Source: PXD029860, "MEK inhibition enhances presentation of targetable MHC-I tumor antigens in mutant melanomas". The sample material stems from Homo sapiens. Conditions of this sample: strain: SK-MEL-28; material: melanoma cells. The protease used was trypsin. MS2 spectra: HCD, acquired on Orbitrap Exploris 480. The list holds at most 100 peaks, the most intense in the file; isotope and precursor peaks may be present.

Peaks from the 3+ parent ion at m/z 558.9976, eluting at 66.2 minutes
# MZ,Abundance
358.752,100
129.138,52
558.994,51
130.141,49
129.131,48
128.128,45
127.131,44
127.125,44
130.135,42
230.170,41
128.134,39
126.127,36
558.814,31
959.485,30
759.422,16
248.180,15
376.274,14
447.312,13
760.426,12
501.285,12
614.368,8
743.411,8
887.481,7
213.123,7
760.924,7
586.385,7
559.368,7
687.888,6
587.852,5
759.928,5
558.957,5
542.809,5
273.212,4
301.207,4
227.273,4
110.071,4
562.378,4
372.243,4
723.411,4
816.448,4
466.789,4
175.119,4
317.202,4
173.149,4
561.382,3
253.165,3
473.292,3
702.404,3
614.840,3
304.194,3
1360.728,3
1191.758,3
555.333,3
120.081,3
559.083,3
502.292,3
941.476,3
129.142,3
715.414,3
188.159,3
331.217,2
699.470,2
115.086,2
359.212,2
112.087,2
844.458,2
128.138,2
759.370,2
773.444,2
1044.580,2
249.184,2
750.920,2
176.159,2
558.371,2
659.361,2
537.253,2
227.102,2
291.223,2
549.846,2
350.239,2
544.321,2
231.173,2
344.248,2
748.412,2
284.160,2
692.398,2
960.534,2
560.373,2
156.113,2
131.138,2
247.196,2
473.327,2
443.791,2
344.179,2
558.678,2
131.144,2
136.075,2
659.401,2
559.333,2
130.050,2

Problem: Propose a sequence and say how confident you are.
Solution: [TMT6plex]-AAELETDIRAK[TMT6plex]
Probability correct: 0.99

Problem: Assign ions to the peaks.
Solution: 112.087 [immonium R-NH3], 126.127 [reporter ion], 127.125 [reporter ion], 127.131 [reporter ion], 128.128 [reporter ion], 128.134 [reporter ion], 128.138 [reporter ion], 129.131 [reporter ion], 129.138 [reporter ion], 129.142 [reporter ion], 130.135 [reporter ion], 130.141 [reporter ion], 131.138 [reporter ion], 131.144 [reporter ion], 230.170 [cleaved tag], 231.173 [cleaved tag 13C], 273.212 [a1], 301.207 [b1], 344.179 [internal-LET], 344.248 [a2], 350.239 [y4-NH3^2], 358.752 [y4^2], 372.243 [b2], 376.274 [y1], 447.312 [y2], 466.789 [y6^2], 473.292 [a3], 501.285 [b3], 502.292 [b3 13C], 558.994 [parent^3], 559.333 [parent^3 13C], 586.385 [y3-NH3], 587.852 [y8^2], 614.368 [b4], 614.840 [b9^2], 687.888 [y10^2], 699.470 [y4-NH3], 715.414 [a5], 743.411 [b5], 844.458 [b6], 941.476 [b7-H2O], 959.485 [b7], 1044.580 [y7-NH3]

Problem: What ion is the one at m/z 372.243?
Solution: What appears at m/z 372.243 is b2, namely the first 2 residues (AA), charge 1+.